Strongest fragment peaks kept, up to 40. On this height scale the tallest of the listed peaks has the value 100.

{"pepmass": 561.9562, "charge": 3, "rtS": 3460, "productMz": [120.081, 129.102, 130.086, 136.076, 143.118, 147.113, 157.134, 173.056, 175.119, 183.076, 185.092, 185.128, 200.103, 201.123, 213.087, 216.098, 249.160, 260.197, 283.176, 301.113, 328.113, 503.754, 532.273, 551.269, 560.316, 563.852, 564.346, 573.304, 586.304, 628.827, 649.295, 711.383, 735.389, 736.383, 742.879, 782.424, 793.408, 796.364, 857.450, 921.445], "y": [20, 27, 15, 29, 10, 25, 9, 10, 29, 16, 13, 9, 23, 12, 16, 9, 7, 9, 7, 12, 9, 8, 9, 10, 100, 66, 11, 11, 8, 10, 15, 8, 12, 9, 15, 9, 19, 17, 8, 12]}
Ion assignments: 175.119 y1 +R | 921.445 y8 | 586.304 y10^2 +HL | 742.879 y13^2 +LEA | 200.103 b2 +AQ | 857.450 y8-64 | 183.076 b2-17
Rank 1: AQLEAHLGQVM[Oxidation]ESVR
Reliability: 90%
PTMs: oxidation on M11
Calculated monoisotopic mass: 1682.8410 Da
Bonds covered: 4 of 14
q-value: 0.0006
Taxon: Homo sapiens
Order not fixed by the main ion series: A1-Q2, L3-A5, H6-L7, G8-V14

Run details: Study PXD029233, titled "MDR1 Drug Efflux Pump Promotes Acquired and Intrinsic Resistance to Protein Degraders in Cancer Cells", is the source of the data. The sample originates from Homo sapiens. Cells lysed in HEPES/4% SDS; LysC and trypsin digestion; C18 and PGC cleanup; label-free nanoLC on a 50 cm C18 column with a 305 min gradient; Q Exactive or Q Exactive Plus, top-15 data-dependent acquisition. The sample: strain: SUM159; material: cancer cells; resistance: MZ1-resistant; extract: total proteome. Protease for the digest: trypsin. Fragmentation: HCD.